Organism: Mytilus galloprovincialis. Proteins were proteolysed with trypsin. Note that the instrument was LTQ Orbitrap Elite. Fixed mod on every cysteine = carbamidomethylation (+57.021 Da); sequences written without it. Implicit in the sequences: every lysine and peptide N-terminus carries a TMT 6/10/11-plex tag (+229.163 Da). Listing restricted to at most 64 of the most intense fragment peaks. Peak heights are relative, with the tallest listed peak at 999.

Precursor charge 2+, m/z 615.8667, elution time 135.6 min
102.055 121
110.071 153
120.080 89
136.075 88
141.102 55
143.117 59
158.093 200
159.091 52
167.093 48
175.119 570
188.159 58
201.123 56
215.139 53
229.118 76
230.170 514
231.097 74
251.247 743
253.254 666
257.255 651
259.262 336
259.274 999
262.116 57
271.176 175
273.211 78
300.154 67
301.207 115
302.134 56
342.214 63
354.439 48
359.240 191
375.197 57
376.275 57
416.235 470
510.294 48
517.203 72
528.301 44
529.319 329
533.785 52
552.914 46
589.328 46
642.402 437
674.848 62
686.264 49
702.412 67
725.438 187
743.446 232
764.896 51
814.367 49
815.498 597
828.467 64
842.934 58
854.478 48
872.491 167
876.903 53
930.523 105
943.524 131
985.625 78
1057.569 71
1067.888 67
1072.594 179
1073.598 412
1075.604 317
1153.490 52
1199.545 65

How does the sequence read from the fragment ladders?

The precursor sits at m/z 615.8667 with charge 2+, so the neutral mass is 1229.719 Da.

From a start of water plus a proton (19.018), the y ions read from the C-terminal end:
y1 175.119: +156.101 = R
y3 359.240: +184.121 = a gap (could be A + L/I, in either order)
y5 589.328: +230.088 = a gap (could be E + T, in either order)
y6 702.412: +113.084 = L/I
y7 815.498: +113.086 = L/I
y8 930.523: +115.025 = D
From the final y ion to the whole peptide (MH+): 300.20 = A with the terminal +229.16

b series, read from the N-terminus, beginning at a proton (1.007):
b1 301.207: +300.200 = A with the terminal +229.16
b2 416.235: +115.028 = D
b3 529.319: +113.084 = L/I
b4 642.402: +113.083 = L/I
b5 743.446: +101.044 = T
b6 872.491: +129.045 = E
b7 943.524: +71.033 = A
Final b -> MH+ less water: 269.19 = a gap (could be L/I + R, in either order)

From b 943.524, y 175.119 and the neutral mass: 113.09 = L/I

The matched peptide reads ADLLTEALR and has a calculated mass of 1229.718 Da. The masses do not tell L from I, so that choice is not read from the ladders.

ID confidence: very high
Ions assigned:
m/z 102.055: immonium E
m/z 158.093: y1-NH3
m/z 175.119: y1
m/z 230.170: cleaved tag
m/z 271.176: y2-NH3
m/z 273.211: a1
m/z 301.207: b1
m/z 302.134: internal TEA
m/z 342.214: y3-NH3
m/z 359.240: y3
m/z 416.235: b2
m/z 529.319: b3
m/z 589.328: y5
m/z 642.402: b4
m/z 702.412: y6
m/z 725.438: b5-H2O
m/z 743.446: b5
m/z 815.498: y7
m/z 854.478: b6-H2O
m/z 872.491: b6
m/z 930.523: y8
m/z 943.524: b7